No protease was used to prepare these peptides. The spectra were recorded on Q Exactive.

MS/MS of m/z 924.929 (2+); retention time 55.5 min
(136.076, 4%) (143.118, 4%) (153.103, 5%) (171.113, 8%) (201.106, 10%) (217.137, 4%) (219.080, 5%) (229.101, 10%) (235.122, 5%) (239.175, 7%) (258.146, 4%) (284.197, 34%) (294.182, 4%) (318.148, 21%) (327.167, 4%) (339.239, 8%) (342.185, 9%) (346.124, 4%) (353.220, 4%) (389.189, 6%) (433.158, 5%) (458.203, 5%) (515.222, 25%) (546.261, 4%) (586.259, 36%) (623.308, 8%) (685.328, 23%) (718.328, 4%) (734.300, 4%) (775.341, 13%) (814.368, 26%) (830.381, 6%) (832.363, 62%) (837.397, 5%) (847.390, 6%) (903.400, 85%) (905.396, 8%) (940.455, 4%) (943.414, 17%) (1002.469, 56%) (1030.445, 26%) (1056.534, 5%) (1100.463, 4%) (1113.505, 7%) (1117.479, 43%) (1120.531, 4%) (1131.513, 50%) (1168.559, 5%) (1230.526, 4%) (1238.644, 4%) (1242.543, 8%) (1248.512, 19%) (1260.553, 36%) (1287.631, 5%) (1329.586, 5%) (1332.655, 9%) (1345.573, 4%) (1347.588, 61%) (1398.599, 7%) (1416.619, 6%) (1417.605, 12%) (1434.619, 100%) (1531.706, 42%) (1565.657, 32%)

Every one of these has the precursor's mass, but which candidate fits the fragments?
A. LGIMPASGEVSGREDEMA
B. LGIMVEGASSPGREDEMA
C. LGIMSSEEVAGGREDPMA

Candidate C. Number of matched b and y ions: 4 for A, 4 for B and 14 for C.

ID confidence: very strong, 99%
Annotation: 318.148 y3, 775.341 y7, 832.363 y8, 903.400 y9, 1002.469 y10, 1260.553 y12, 1347.588 y13, 1434.619 y14, 1565.657 y15, 171.113 b2, 284.197 b3, 847.390 b8, 1287.631 b13, 1531.706 b15, 1242.543 y12-H2O, 1329.586 y13-H2O, 1416.619 y14-H2O, 153.103 b2-H2O, 143.118 a2, 201.106 internal PM-CO, 219.080 internal MS, 229.101 internal PM, 346.124 internal SEE, 433.158 internal SSEE, 458.203 internal GRED